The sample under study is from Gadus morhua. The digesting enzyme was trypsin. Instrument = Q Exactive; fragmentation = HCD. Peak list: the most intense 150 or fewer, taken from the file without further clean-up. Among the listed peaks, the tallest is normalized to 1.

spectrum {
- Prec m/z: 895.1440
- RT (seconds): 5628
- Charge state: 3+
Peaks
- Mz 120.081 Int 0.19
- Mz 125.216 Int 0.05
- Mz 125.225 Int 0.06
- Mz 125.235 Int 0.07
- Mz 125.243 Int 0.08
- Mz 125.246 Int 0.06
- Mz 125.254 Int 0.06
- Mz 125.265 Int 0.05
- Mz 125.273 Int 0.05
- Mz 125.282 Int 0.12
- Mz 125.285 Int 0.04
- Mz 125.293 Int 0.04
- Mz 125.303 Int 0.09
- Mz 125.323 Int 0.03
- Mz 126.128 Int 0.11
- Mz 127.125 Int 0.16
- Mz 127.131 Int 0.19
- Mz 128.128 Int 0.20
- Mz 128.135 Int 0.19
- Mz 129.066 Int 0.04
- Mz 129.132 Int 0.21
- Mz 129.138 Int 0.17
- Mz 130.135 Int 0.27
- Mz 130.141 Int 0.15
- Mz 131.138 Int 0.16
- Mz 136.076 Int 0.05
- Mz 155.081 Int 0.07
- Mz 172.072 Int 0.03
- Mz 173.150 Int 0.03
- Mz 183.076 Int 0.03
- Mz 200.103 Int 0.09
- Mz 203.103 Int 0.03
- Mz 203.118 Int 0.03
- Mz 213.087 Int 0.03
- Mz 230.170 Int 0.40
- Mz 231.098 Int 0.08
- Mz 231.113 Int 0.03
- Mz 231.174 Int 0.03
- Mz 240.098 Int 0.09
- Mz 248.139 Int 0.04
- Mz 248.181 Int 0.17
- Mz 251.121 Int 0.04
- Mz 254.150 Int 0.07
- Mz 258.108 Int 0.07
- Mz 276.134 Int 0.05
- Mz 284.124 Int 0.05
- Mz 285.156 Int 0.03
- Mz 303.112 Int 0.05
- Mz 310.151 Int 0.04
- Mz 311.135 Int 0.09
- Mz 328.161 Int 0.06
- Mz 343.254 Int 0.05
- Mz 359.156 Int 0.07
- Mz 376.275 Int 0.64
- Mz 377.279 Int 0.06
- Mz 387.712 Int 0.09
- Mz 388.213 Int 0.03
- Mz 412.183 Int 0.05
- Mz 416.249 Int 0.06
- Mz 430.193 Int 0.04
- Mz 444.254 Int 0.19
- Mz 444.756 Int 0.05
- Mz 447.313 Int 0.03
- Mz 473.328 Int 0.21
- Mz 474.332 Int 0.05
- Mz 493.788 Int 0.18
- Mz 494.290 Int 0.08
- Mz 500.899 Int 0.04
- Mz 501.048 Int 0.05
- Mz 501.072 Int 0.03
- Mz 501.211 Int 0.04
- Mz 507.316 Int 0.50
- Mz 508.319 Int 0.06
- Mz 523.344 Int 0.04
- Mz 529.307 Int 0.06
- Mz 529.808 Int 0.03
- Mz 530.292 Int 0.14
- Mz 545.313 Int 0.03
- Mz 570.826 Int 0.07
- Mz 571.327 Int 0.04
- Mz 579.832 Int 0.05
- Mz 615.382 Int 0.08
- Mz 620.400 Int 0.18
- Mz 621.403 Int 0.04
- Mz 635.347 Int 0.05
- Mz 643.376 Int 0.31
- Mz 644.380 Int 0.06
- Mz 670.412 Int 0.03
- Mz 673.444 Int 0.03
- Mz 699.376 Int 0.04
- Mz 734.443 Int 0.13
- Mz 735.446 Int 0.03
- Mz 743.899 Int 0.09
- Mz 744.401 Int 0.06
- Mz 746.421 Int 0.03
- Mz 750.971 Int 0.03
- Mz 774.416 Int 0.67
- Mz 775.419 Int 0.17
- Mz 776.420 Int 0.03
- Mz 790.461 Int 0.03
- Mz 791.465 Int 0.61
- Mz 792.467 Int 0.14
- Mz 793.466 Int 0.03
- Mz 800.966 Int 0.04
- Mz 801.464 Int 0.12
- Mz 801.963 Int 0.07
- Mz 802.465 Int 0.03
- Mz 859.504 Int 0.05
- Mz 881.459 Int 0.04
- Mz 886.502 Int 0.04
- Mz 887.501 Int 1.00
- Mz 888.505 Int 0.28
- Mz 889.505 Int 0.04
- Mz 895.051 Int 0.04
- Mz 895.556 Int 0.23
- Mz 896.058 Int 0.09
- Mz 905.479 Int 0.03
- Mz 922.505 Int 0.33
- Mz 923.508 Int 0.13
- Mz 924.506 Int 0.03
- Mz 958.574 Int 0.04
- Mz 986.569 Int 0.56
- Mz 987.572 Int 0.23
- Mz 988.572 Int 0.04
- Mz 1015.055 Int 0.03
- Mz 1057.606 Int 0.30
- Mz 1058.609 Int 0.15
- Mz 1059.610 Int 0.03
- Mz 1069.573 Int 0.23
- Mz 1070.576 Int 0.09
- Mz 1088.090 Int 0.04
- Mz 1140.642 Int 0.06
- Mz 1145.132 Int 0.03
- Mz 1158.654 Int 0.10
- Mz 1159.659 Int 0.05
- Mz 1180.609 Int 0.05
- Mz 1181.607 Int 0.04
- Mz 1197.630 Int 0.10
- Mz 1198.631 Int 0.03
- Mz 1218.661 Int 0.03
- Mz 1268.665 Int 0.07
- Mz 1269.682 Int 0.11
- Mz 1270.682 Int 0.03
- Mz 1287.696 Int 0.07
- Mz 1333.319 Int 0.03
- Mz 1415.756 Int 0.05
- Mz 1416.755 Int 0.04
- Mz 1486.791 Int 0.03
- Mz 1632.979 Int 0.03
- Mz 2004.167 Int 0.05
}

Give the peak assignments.
ion	m/z
imm(F)	120.081
reporter	126.128
reporter	127.125
reporter	127.131
reporter	128.128
reporter	128.135
reporter	129.132
reporter	129.138
reporter	130.135
reporter	130.141
reporter	131.138
internal GN	172.072
internal QA	200.103
internal TE-CO	203.103
internal TE-H2O	213.087
cleaved tag	230.170
internal TE	231.098
cleaved tag M+1	231.174
internal EQ-H2O	240.098
internal QF-CO	248.139
internal EQ	258.108
internal QF	276.134
internal GNL	285.156
internal MGN	303.112
internal QAQ	328.161
internal TEQ	359.156
y1	376.275
y1 M+1	377.279
b1	416.249
internal ATEQ	430.193
y2	507.316
y2 M+1	508.319
b2	530.292
a3	615.382
y3	620.400
y3 M+1	621.403
b3	643.376
b3 M+1	644.380
y4	734.443
y4 M+1	735.446
a4	746.421
b4	774.416
b4 M+1	775.419
b4 M+2	776.420
y5	791.465
y5 M+1	792.467
y5 M+2	793.466
a5	859.504
b5	887.501
b5 M+1	888.505
b5 M+2	889.505
y6-NH3	905.479
y6	922.505
y6 M+1	923.508
y6 M+2	924.506
a6	958.574
b6	986.569
b6 M+1	987.572
b6 M+2	988.572
b7	1057.606
b7 M+1	1058.609
b7 M+2	1059.610
y7	1069.573
y7 M+1	1070.576
b8-H2O	1140.642
b8	1158.654
b8 M+1	1159.659
y8-NH3	1180.609
y8-NH3 M+1	1181.607
y8	1197.630
y8 M+1	1198.631
y9	1268.665
b9-H2O	1269.682
b9-H2O M+1	1270.682
b9	1287.696
b10	1415.756
b10 M+1	1416.755
b11	1486.791

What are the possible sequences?
(+229.16)-WNIMLVATEQAQFMGNLMK(+229.16) - 99%

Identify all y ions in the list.
y1, y2, y3, y4, y5, y6, y7, y8 and y9.